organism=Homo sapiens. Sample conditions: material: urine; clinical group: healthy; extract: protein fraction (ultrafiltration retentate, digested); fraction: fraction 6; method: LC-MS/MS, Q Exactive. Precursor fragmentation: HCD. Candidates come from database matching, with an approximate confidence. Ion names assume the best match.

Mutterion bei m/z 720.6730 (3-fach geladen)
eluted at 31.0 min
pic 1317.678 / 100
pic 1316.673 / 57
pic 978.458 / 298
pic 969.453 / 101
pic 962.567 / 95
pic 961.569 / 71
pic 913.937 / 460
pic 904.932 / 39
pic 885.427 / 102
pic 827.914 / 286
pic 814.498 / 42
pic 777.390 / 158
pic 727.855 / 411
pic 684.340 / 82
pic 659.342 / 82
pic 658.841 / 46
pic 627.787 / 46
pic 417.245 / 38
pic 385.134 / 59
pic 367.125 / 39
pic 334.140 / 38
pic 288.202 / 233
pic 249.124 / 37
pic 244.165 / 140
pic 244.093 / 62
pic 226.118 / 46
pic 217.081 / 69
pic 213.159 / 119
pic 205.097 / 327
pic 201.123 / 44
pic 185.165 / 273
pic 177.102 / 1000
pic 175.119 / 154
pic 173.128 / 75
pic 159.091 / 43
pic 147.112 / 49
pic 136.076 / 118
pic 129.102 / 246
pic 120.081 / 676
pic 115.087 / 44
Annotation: y1 +R = 175.119, y2 +L = 288.202, y3 +E = 417.245, y10²⁺ = 684.340, y11²⁺ +S = 727.855, y12²⁺ +V = 777.390, y13²⁺ +T = 827.914, y14²⁺ +D = 885.427, y15²⁺ +G = 913.937, y16²⁺ +E = 978.458, b2 +GF = 205.097, b3 +E = 334.140, y15-H2O²⁺ = 904.932, y16-H2O²⁺ = 969.453, a2 = 177.102, internal-TV-CO = 173.128, internal-TV = 201.123, internal-DT = 217.081, immonium F = 120.081, immonium Y = 136.076
Leading candidate: GFEGDTVSLQC[Carbamidomethyl]TYREELR (0.99)
Chemical formula: C91H142N26O33S
Calculated monoisotopic mass: 2158.9953 Da
Precursor error: +0.9 ppm
Explained intensity: 74%